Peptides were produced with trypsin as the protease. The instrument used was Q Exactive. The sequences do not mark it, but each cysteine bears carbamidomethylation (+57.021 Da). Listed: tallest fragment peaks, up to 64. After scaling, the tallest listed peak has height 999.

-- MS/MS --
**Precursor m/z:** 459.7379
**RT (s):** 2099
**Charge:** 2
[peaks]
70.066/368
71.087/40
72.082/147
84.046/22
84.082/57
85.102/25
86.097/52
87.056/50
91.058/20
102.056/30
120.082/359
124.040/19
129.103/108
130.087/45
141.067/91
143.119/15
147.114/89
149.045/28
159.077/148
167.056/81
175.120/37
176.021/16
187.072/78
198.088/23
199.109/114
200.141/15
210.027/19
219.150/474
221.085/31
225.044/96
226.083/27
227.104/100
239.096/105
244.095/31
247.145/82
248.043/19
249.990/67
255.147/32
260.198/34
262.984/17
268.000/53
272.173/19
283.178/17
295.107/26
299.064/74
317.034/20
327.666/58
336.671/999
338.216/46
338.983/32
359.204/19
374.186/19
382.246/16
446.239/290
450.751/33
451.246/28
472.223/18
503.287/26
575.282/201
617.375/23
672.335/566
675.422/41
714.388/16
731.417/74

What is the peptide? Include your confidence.
1. FVPESSPR 0.99

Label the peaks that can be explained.
imm(P) at 70.07; imm(V) at 72.08; imm(E-H2O) at 84.05; imm(E) at 102.06; imm(F) at 120.08; y1 at 175.12; internal PE-CO at 199.11; a2 at 219.15; internal PE at 227.10; b2 at 247.15; y2-NH3 at 255.15; y2 at 272.17; y6-H2O 2+ at 327.67; y6 2+ at 336.67; y3 at 359.20; y4 at 446.24; y5 at 575.28; y6 at 672.34

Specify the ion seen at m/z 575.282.
The peak at m/z 575.282 belongs to y5, i.e. the last 5 residues (ESSPR), charge 1+.

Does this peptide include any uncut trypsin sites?
No missed cleavages.

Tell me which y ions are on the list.
y1, y2, y3, y4, y5 and y6.

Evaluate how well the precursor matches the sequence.
The theoretical value, m/z 459.7376, yields a relative error of +0.6 ppm.